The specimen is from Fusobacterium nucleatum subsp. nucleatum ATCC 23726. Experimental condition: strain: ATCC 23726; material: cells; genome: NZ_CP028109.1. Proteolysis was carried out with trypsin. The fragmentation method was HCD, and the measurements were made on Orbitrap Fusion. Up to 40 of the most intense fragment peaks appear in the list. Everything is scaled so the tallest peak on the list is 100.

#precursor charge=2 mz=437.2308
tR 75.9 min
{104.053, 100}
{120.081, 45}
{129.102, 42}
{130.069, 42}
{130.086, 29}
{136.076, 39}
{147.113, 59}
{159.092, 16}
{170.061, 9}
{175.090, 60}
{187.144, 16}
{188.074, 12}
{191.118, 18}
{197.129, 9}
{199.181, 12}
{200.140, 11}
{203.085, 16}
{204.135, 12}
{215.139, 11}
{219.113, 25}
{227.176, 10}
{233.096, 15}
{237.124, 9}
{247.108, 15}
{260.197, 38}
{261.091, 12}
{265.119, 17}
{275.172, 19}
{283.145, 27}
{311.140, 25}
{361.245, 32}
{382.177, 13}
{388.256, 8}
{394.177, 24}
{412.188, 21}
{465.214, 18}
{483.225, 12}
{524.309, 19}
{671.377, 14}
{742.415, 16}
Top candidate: MAFYTLK
Conf.: 99%
Modified residues: none | Explained intensity: 79% | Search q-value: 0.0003 | Taxon: Fusobacterium nucleatum | Observed mass: 872.447 Da
Peak labels:
m/z 104.053: M immonium
m/z 175.090: a2
m/z 147.113: y1
m/z 120.081: F immonium
m/z 129.102: y1-H2O
m/z 136.076: Y immonium
m/z 260.197: y2
m/z 361.245: y3
m/z 130.086: y1-NH3
m/z 283.145: int FY-CO
m/z 311.140: int FY
m/z 219.113: int AF
m/z 394.177: int FYT-H2O
m/z 412.188: int FYT
m/z 524.309: y4
m/z 191.118: int AF-CO
m/z 265.119: int YT
m/z 203.085: b2
m/z 742.415: y6
m/z 187.144: int TL-CO
m/z 247.108: int YT-H2O
m/z 671.377: y5
m/z 382.177: int AFY
m/z 483.225: int AFYT
m/z 215.139: int TL
m/z 237.124: int YT-CO
m/z 197.129: int TL-H2O